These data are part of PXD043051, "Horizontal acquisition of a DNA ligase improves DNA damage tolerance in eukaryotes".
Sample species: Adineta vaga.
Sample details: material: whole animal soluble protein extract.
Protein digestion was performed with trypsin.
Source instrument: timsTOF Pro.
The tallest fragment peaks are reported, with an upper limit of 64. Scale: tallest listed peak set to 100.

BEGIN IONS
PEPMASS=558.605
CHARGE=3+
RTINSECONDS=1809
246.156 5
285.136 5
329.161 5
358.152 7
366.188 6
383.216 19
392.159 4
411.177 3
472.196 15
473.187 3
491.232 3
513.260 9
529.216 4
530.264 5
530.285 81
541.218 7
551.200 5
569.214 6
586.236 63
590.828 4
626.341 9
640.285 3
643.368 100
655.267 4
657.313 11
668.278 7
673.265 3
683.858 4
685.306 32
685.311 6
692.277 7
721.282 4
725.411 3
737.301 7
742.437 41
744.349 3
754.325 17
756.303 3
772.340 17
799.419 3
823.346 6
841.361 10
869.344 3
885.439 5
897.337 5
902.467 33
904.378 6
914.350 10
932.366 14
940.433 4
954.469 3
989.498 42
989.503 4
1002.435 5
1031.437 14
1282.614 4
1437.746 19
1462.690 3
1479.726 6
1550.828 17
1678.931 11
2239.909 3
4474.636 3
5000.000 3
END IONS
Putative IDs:
1. GHYNNVSC(+57.02)VIFHAR (firm, 99%)
Formula: C73H108N24O20S
Monoisotopic mass: 1672.7892 Da
Order not shown by the fragments: G1-H2, A13-R14
Peak labels:
246.156	y2
383.216	y3
530.285	y4
643.368	y5
742.437	y6
902.467	y7
989.498	y8
1479.726	y12
358.152	b3
472.196	b4
586.236	b5
685.306	b6
772.340	b7
932.366	b8
1031.437	b9
366.188	y3-17
513.260	y4-17
626.341	y5-17
725.411	y6-17
885.439	y7-17
1462.690	y12-17
569.214	b5-17
668.278	b6-17
754.325	b7-18
914.350	b8-18
657.313	a6
904.378	a8
285.136	internal FH
392.159	internal YNN
529.216	internal HYNN